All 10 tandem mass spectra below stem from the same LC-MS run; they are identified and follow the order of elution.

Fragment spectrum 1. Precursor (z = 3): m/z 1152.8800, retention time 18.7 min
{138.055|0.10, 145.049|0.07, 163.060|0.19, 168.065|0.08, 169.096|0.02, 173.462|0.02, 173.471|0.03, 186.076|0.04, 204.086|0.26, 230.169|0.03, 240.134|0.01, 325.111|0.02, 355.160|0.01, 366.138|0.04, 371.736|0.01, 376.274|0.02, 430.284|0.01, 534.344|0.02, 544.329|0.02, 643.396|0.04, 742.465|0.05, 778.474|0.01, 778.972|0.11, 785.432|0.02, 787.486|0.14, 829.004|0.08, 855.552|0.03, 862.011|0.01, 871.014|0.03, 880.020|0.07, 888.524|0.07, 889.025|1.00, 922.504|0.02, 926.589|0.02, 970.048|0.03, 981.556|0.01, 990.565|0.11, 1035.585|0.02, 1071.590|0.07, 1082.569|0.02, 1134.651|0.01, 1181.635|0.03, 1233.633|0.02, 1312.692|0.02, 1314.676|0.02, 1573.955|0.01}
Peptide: (tmt)-SLNVVLANGTK(tmt) carrying about 1882 Da of N-glycan of unsettled composition, taking the precursor as the M+1 isotope peak
Reliability: 0.90
Competing matches: none close
Fragment assignments:
138.055: HexNAc fragment oxonium
168.065: HexNAc-2H2O oxonium
186.076: HexNAc-H2O oxonium
204.086: HexNAc oxonium
230.169: intact tag
366.138: HexHexNAc oxonium
376.274: y1
430.284: b2
534.344: y3
544.329: b3
643.396: b4
742.465: b5
787.486: Y0^2+
855.552: b6
889.025: Y1^2+
926.589: b7
990.565: Y2^2+
1071.590: Y3^2+
1233.633: Y5^2+
1573.955: Y0

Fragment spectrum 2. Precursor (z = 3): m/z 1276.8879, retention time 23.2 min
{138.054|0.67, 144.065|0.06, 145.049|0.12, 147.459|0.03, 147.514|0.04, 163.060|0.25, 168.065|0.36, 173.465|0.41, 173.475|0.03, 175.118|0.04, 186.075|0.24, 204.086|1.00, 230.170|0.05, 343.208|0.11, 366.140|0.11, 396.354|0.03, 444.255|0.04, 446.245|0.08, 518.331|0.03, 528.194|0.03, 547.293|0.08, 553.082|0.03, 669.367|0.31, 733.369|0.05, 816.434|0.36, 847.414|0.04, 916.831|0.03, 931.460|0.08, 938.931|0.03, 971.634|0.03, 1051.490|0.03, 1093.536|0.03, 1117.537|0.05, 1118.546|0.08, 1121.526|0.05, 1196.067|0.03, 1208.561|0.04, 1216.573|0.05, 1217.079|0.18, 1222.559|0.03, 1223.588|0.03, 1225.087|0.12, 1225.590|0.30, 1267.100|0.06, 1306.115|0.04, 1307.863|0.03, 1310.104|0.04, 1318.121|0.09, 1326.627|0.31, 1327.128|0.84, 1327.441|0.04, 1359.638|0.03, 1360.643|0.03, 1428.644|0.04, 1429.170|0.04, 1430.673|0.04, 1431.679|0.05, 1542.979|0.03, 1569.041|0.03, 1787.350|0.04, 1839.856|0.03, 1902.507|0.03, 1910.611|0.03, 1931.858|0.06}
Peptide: (tmt)-SETWN(HexNAc2Hex6)ATANQWDFPQTPAR via the M+1 peak
Reliability: 0.90
Competing matches: none close
PTMs: a TMT 6/10/11-plex tag on the N-terminus and an N-glycan of composition HexNAc2Hex6 on N5
Explained intensity: 72%
Protein's organism: Chaetomium thermophilum
Fragment assignments:
138.054: HexNAc fragment oxonium
144.065: HexNAc fragment oxonium
168.065: HexNAc-2H2O oxonium
175.118: y1
186.075: HexNAc-H2O oxonium
204.086: HexNAc oxonium
230.170: intact tag
343.208: y3
366.140: HexHexNAc oxonium
444.255: y4
446.245: b2
528.194: Hex2HexNAc oxonium
547.293: b3
669.367: y6
733.369: b4
816.434: y7
847.414: b5
931.460: y8
1117.537: y9
1118.546: y9 M+1
1225.087: Y0^2+
1225.590: Y0^2+ M+1
1326.627: Y1^2+
1327.128: Y1^2+ M+1
1359.638: y11
1360.643: y11 M+1
1430.673: y12
1431.679: y12 M+1

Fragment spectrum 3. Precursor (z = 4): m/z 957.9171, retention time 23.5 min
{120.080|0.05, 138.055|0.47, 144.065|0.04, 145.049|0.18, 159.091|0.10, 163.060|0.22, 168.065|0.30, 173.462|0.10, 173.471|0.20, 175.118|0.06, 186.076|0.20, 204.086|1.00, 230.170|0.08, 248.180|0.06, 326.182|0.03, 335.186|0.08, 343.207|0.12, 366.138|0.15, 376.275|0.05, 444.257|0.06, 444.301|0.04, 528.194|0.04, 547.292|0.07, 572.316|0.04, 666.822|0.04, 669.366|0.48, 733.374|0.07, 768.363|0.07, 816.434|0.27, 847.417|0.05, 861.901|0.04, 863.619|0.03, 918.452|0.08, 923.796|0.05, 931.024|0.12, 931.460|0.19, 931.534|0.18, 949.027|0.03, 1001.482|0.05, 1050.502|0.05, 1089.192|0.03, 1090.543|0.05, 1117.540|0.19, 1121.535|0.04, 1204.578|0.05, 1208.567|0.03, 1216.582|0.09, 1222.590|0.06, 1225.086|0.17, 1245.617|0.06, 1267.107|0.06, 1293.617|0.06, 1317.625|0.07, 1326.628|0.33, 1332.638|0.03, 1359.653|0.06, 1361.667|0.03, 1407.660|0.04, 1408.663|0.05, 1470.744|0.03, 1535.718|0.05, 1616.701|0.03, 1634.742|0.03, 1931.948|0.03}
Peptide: (tmt)-SETWN(HexNAc2Hex6)ATANQWDFPQTPAR via the M+1 peak
Reliability: 0.90
Competing matches: none close
PTMs: a TMT 6/10/11-plex tag on the N-terminus and an N-glycan of composition HexNAc2Hex6 on N5
Explained intensity: 70%
Protein's organism: Chaetomium thermophilum
Fragment assignments:
120.080: immonium F
138.055: HexNAc fragment oxonium
144.065: HexNAc fragment oxonium
159.091: immonium W
168.065: HexNAc-2H2O oxonium
175.118: y1
186.076: HexNAc-H2O oxonium
204.086: HexNAc oxonium
230.170: intact tag
326.182: y3-17
335.186: y6^2+
343.207: y3
366.138: HexHexNAc oxonium
444.257: y4
528.194: Hex2HexNAc oxonium
547.292: b3
572.316: y5
669.366: y6
733.374: b4
816.434: y7
847.417: b5
918.452: b6
931.460: y8
1001.482: b7-18
1090.543: b8
1117.540: y9
1204.578: b9
1225.086: Y0^2+
1245.617: y10
1326.628: Y1^2+
1332.638: b10
1359.653: y11
1616.701: b12-17

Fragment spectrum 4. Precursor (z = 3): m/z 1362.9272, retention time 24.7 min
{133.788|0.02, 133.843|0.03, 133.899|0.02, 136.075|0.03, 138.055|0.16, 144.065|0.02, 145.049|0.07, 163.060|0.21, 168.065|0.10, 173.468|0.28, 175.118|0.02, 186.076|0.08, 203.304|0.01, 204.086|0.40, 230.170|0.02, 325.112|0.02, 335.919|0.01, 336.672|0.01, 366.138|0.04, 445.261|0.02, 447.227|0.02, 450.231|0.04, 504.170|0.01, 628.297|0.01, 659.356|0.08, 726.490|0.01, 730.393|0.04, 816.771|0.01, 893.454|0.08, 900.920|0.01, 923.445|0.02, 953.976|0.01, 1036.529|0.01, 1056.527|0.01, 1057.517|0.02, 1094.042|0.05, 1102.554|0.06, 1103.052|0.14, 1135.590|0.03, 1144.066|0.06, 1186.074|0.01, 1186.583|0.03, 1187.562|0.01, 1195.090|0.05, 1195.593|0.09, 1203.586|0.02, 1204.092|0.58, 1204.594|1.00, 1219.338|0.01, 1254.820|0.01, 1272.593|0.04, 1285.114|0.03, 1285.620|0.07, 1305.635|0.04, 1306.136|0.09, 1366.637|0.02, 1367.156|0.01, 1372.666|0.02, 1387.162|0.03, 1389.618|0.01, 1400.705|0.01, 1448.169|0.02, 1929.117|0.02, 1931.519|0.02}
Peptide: (tmt)-AGSVDAYYTDVIGNVSTSR carrying about 1882 Da of N-glycan of unsettled composition, taking the precursor as the M+1 isotope peak
Reliability: 0.90
Competing matches: none close
Fragment assignments:
136.075: immonium Y
138.055: HexNAc fragment oxonium
144.065: HexNAc fragment oxonium
168.065: HexNAc-2H2O oxonium
175.118: y1
186.076: HexNAc-H2O oxonium
204.086: HexNAc oxonium
230.170: intact tag
366.138: HexHexNAc oxonium
445.261: b3
450.231: y4
659.356: b5
730.393: b6
893.454: b7
1056.527: b8
1102.554: Y0^2+
1103.052: Y0^2+ M+1
1204.092: Y1^2+
1204.594: Y1^2+ M+1
1272.593: b10
1305.635: Y2^2+
1306.136: Y2^2+ M+1

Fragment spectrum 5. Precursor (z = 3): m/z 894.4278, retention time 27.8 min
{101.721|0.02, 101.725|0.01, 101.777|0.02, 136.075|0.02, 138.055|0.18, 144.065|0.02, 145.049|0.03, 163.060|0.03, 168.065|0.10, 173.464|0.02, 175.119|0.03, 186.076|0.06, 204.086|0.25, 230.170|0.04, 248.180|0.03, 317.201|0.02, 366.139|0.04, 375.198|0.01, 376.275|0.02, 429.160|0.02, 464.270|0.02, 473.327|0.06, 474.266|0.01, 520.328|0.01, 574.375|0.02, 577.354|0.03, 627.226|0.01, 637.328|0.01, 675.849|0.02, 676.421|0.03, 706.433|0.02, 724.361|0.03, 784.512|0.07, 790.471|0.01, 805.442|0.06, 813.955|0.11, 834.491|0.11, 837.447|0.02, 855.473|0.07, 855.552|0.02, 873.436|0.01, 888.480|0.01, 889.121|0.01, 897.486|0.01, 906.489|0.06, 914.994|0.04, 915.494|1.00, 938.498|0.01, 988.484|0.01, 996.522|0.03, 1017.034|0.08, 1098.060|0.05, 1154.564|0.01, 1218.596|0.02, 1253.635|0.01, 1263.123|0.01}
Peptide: (tmt)-SFLVN(HexNAc2Hex4)ISYVAER
Reliability: 0.90
Competing matches: none close
PTMs: a TMT 6/10/11-plex tag on the N-terminus and an N-glycan of composition HexNAc2Hex4 on N5
Precursor mass error: -2.4 ppm
Explained intensity: 69%
Protein's organism: Chaetomium thermophilum
Fragment assignments:
136.075: immonium Y
138.055: HexNAc fragment oxonium
144.065: HexNAc fragment oxonium
168.065: HexNAc-2H2O oxonium
175.119: y1
186.076: HexNAc-H2O oxonium
204.086: HexNAc oxonium
230.170: intact tag
317.201: b1
366.139: HexHexNAc oxonium
375.198: y3
464.270: b2
474.266: y4
577.354: b3
637.328: y5
676.421: b4
724.361: y6
790.471: b5
813.955: Y0^2+
837.447: y7
915.494: Y1^2+
1017.034: Y2^2+
1098.060: Y3^2+

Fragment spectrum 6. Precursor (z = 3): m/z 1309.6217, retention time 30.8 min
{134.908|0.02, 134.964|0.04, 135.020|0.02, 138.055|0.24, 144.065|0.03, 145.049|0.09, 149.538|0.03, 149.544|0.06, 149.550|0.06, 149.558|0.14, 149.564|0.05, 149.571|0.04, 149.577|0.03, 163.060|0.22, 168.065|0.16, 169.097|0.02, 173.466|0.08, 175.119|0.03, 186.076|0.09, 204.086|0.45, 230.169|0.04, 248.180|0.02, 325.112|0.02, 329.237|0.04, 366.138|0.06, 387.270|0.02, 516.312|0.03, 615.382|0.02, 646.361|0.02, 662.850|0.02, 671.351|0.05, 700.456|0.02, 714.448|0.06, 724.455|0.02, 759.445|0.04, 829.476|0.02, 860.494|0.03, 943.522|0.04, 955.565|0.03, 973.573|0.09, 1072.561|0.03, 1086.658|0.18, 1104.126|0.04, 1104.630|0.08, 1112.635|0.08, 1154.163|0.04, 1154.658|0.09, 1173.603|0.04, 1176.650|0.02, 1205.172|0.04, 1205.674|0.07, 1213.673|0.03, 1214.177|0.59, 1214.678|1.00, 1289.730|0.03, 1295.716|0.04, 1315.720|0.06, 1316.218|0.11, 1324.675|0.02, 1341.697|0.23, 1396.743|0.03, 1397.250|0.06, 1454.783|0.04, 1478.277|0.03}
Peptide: (tmt)-VN(HexNAc2Hex8)ITILPATENDVVEIVR
Reliability: 0.90
Competing matches: none close
PTMs: a TMT 6/10/11-plex tag on the N-terminus and an N-glycan of composition HexNAc2Hex8 on N2
Precursor mass error: -1.5 ppm
Explained intensity: 66%
Protein's organism: Chaetomium thermophilum
Fragment assignments:
138.055: HexNAc fragment oxonium
144.065: HexNAc fragment oxonium
168.065: HexNAc-2H2O oxonium
169.097: int(PA)
175.119: y1
186.076: HexNAc-H2O oxonium
204.086: HexNAc oxonium
230.169: intact tag
329.237: b1
366.138: HexHexNAc oxonium
387.270: y3
516.312: y4
615.382: y5
671.351: y12^2+
714.448: y6
829.476: y7
943.522: y8
1072.561: y9
1112.635: Y0^2+
1173.603: y10
1214.177: Y1^2+
1214.678: Y1^2+ M+1
1315.720: Y2^2+
1316.218: Y2^2+ M+1
1324.675: y12-17
1341.697: y12
1396.743: Y3^2+
1397.250: Y3^2+ M+1
1454.783: y13

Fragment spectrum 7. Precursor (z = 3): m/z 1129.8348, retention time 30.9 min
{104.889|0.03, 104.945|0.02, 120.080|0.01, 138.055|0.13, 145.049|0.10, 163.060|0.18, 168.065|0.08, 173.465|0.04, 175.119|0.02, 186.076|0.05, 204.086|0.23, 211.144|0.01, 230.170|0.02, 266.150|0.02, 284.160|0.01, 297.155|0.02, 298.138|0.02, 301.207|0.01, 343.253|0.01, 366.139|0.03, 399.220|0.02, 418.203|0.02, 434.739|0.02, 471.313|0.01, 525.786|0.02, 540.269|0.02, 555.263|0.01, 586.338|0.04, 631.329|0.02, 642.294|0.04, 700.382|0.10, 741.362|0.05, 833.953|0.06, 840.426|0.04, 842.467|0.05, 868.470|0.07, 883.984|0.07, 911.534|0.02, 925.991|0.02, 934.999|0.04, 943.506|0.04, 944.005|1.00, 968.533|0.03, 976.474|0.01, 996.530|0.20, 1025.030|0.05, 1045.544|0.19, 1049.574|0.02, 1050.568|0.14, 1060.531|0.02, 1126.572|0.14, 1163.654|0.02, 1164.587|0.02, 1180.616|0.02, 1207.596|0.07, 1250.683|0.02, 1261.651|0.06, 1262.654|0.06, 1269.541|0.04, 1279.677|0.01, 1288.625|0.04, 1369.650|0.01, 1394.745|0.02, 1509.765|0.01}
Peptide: (tmt)-AN(HexNAc2Hex8)ASAEYLSFLLR via the M+1 peak
Reliability: 0.90
Competing matches: none close
PTMs: a TMT 6/10/11-plex tag on the N-terminus and an N-glycan of composition HexNAc2Hex8 on N2
Explained intensity: 53%
Protein's organism: Chaetomium thermophilum
Fragment assignments:
120.080: immonium F
138.055: HexNAc fragment oxonium
168.065: HexNAc-2H2O oxonium
175.119: y1
186.076: HexNAc-H2O oxonium
204.086: HexNAc oxonium
230.170: intact tag
301.207: b1
366.139: HexHexNAc oxonium
842.467: Y0^2+
911.534: y7
944.005: Y1^2+
1045.544: Y2^2+
1126.572: Y3^2+
1180.616: y10-18
1207.596: Y4^2+
1288.625: Y5^2+

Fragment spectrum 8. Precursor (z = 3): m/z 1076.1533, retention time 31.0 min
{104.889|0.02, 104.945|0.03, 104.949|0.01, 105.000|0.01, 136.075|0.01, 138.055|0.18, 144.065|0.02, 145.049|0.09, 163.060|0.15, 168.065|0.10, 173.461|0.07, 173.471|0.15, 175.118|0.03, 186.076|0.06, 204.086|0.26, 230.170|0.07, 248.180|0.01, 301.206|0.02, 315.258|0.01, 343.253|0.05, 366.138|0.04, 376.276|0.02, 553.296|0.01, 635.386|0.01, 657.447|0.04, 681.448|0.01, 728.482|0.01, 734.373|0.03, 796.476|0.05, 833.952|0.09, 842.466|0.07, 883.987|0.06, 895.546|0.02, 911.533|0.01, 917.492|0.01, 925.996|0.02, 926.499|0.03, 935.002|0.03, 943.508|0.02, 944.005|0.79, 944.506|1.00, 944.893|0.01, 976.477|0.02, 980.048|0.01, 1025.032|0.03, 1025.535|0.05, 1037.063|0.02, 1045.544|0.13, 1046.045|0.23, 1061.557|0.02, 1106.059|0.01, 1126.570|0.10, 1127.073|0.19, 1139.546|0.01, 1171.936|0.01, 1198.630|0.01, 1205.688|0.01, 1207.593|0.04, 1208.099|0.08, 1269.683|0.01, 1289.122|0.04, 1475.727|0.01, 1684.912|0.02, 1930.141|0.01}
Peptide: (tmt)-AN(HexNAc2Hex7)ASAEYLSFLLR via the M+2 peak
Reliability: 0.90
Competing matches: none close
PTMs: a TMT 6/10/11-plex tag on the N-terminus and an N-glycan of composition HexNAc2Hex7 on N2
Explained intensity: 72%
Protein's organism: Chaetomium thermophilum
Fragment assignments:
136.075: immonium Y
138.055: HexNAc fragment oxonium
144.065: HexNAc fragment oxonium
168.065: HexNAc-2H2O oxonium
175.118: y1
186.076: HexNAc-H2O oxonium
204.086: HexNAc oxonium
230.170: intact tag
301.206: b1
366.138: HexHexNAc oxonium
635.386: y5
842.466: Y0^2+
911.533: y7
944.005: Y1^2+
944.506: Y1^2+ M+1
1045.544: Y2^2+
1046.045: Y2^2+ M+1
1126.570: Y3^2+
1127.073: Y3^2+ M+1
1207.593: Y4^2+
1208.099: Y4^2+ M+1
1269.683: y11

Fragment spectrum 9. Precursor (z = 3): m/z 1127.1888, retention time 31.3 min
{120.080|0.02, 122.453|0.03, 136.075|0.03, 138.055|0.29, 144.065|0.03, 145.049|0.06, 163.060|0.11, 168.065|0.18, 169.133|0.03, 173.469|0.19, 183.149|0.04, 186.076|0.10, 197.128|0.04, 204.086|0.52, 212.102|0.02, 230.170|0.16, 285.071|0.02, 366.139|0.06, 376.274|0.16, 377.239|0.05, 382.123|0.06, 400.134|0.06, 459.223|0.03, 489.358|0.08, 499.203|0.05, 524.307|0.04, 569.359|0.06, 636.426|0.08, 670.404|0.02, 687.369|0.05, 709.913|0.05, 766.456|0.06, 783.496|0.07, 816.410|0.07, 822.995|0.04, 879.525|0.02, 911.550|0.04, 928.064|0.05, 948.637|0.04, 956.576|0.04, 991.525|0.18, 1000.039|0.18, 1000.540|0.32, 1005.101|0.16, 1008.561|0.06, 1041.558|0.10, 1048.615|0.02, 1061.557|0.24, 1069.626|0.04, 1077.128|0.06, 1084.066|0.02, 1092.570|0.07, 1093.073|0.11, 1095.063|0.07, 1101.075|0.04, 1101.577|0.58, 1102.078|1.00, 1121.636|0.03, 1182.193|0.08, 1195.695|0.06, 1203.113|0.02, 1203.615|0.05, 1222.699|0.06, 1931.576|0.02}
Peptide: (tmt)-FFYEN(HexNAc2Hex6)GTQFFIK(tmt) via the M+2 peak
Reliability: 0.90
Competing matches: none close
PTMs: a TMT 6/10/11-plex tag on the N-terminus, an N-glycan of composition HexNAc2Hex6 on N5 and a TMT 6/10/11-plex tag on K12
Explained intensity: 63%
Protein's organism: Chaetomium thermophilum
Fragment assignments:
120.080: immonium F
136.075: immonium Y
138.055: HexNAc fragment oxonium
144.065: HexNAc fragment oxonium
168.065: HexNAc-2H2O oxonium
186.076: HexNAc-H2O oxonium
204.086: HexNAc oxonium
230.170: intact tag
366.139: HexHexNAc oxonium
376.274: y1
377.239: b1
489.358: y2
524.307: b2
636.426: y3
687.369: b3
783.496: y4
816.410: b4
911.550: y5
1000.039: Y0^2+
1000.540: Y0^2+ M+1
1069.626: y7
1101.577: Y1^2+
1102.078: Y1^2+ M+1
1203.113: Y2^2+
1203.615: Y2^2+ M+1

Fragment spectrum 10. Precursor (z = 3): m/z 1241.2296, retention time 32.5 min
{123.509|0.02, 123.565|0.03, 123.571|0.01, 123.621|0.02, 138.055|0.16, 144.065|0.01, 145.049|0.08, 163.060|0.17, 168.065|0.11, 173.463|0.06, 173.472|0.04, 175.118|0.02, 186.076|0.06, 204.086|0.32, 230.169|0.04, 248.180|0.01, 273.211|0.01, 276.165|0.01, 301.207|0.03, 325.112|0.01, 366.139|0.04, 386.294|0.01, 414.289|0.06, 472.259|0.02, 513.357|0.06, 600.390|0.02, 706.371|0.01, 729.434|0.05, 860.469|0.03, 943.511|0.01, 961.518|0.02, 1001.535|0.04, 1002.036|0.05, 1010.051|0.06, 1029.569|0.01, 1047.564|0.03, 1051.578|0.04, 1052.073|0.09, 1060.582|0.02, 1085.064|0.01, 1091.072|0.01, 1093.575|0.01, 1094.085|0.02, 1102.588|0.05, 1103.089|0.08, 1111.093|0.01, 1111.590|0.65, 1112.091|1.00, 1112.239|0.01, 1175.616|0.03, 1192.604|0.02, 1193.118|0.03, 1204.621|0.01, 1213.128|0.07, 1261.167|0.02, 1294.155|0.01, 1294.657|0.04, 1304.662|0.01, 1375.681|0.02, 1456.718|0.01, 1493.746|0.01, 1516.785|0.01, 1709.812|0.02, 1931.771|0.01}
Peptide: (tmt)-ALVSEMTVDELVN(HexNAc2Hex8)ITR
Reliability: 0.90
Competing matches: none close
PTMs: a TMT 6/10/11-plex tag on the N-terminus and an N-glycan of composition HexNAc2Hex8 on N13
Precursor mass error: -1.7 ppm
Explained intensity: 72%
Protein's organism: Chaetomium thermophilum
Fragment assignments:
138.055: HexNAc fragment oxonium
144.065: HexNAc fragment oxonium
168.065: HexNAc-2H2O oxonium
175.118: y1
186.076: HexNAc-H2O oxonium
204.086: HexNAc oxonium
230.169: intact tag
273.211: a1
276.165: y2
301.207: b1
366.139: HexHexNAc oxonium
386.294: a2
414.289: b2
513.357: b3
600.390: b4
729.434: b5
860.469: b6
943.511: b7-18
961.518: b7
1010.051: Y0^2+
1060.582: b8
1111.590: Y1^2+
1112.091: Y1^2+ M+1
1175.616: b9
1213.128: Y2^2+
1294.155: Y3^2+
1304.662: b10
1516.785: b12

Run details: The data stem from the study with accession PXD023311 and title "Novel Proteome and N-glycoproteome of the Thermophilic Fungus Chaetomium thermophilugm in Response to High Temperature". Source species: Thermochaetoides thermophila. Conditions of this sample: strain: CGMCC 3.17990; material: mycelium; medium: CCM medium; time: 3 days growth; temperature: 30, 50 and 55 °C mixed in one TMT set; fraction: 1. Protease: trypsin. The peptide ions were fragmented by HCD; the mass spectrometer was Q Exactive Plus.